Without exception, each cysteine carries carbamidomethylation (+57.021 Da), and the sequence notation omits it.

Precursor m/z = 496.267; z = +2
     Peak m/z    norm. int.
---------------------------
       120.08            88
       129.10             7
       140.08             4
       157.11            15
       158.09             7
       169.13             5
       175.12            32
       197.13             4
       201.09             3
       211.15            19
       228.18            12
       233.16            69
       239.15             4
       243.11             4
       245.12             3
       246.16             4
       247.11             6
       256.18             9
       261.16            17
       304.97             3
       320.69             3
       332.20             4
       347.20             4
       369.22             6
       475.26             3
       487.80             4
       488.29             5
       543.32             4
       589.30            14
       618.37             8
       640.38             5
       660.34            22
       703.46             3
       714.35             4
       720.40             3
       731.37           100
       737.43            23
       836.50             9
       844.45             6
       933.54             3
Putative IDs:
- FIAANQTAR (99%)
Molecular formula: C43H70N14O13
Calculated monoisotopic mass: 990.5247 Da
Matched intensity: 71%
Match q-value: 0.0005
Protein: Inositol-3-phosphate synthase 1 (Isyna1, Q9JHU9)
Residues: 183-191
Species: Mus musculus
Neutral mass: 990.519 Da
Order not fixed by the main ion series: none
Peak identities:
175.12: y1
246.16: y2
347.20: y3
475.26: y4
589.30: y5
660.34: y6
731.37: y7
844.45: y8
261.16: b2
332.20: b3
157.11: y1-H2O
158.09: y1-NH3
714.35: y7-NH3
233.16: a2
243.11: int NQ
120.08: immonium F

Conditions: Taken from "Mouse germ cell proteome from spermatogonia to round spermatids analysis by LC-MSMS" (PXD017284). organism=Mus musculus. Experimental condition: material: male germ cells; fraction: fraction 5. The proteins had been digested by trypsin. Note that the data were acquired on Q Exactive HF with HCD fragmentation.